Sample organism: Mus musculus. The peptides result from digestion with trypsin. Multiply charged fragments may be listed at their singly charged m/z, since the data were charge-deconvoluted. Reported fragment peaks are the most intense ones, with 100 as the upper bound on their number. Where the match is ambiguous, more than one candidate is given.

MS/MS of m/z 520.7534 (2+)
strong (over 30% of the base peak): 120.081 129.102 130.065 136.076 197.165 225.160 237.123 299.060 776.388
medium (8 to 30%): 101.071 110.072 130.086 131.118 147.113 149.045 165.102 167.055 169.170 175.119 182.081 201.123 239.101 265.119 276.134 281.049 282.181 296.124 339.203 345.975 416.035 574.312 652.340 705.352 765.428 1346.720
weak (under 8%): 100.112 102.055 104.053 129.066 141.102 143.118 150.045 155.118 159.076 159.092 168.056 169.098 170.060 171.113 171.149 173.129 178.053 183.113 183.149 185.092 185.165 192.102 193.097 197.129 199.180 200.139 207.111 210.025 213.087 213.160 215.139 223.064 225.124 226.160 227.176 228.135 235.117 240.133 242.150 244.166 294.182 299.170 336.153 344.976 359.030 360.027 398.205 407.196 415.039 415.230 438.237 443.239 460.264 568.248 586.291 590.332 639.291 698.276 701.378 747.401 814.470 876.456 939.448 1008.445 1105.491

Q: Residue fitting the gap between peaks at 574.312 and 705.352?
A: The difference is 131.040, which corresponds to methionine (M), residue mass 131.040.

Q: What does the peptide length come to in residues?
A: It contains 8 residues.

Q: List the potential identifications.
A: TYAMNWVR (almost certain, 99%)

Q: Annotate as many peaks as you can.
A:
mz,ion
776.388,y6
237.123,a2
136.076,imm(Y)
705.352,y5
175.119,y1
265.119,b2
574.312,y4
939.448,y7
159.092,imm(W)
336.153,b3
104.053,imm(M)
460.264,y3
443.239,y3-NH3